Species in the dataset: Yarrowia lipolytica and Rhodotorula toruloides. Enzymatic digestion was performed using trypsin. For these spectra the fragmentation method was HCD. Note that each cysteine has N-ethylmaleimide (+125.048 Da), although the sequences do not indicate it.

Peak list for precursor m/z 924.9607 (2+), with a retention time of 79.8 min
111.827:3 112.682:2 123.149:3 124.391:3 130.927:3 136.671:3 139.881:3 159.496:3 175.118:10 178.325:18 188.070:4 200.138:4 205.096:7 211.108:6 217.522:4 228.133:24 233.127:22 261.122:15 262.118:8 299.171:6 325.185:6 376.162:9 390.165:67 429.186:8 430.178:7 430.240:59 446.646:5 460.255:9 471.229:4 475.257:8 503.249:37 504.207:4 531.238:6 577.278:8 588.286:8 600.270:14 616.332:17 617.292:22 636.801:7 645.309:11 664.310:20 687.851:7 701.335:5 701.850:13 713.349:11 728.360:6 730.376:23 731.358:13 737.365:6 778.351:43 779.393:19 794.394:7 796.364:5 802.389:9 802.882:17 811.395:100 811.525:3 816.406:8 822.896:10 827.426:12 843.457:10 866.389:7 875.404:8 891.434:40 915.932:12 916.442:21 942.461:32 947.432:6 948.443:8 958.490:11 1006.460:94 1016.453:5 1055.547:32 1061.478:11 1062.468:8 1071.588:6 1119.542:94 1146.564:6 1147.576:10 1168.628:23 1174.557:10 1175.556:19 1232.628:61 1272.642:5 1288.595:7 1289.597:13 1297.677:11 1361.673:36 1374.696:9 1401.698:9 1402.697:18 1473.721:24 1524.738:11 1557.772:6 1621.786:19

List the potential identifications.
{"LNPYEILDLNSM[Oxidation]PSAR": 0.99}

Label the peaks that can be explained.
175.12 -> y1, 200.14 -> a2, 211.11 -> b2-17, 228.13 -> b2, 233.13 -> internal-PY-28, 261.12 -> internal-PY, 325.19 -> b3, 390.17 -> internal-PYE, 430.24 -> y4, 471.23 -> b4-17, 503.25 -> internal-PYEI, 504.21 -> internal-NPYE, 577.28 -> y5, 600.27 -> b5-17, 616.33 -> internal-PYEIL, 617.29 -> b5, 664.31 -> y6, 713.35 -> b6-17, 730.38 -> b6, 731.36 -> internal-PYEILD, 778.35 -> y7, 779.39 -> y14-64^2+, 802.39 -> y14-18^2+, 802.88 -> y14-17^2+, 811.40 -> y14^2+, 843.46 -> b7, 891.43 -> y8, 916.44 -> precursor-17^2+, 942.46 -> y9-64, 958.49 -> b8, 1006.46 -> y9, 1055.55 -> y10-64, 1119.54 -> y10, 1168.63 -> y11-64, 1232.63 -> y11, 1272.64 -> b11, 1297.68 -> y12-64, 1361.67 -> y12, 1524.74 -> y13, 1621.79 -> y14

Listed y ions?
y1, y4, y5, y6, y7, y8, y9, y10, y11, y12, y13 and y14.

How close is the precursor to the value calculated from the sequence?
Calculated m/z 924.9617 implies an error of -1.0 ppm.

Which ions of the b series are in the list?
b2, b3, b5, b6, b7, b8 and b11.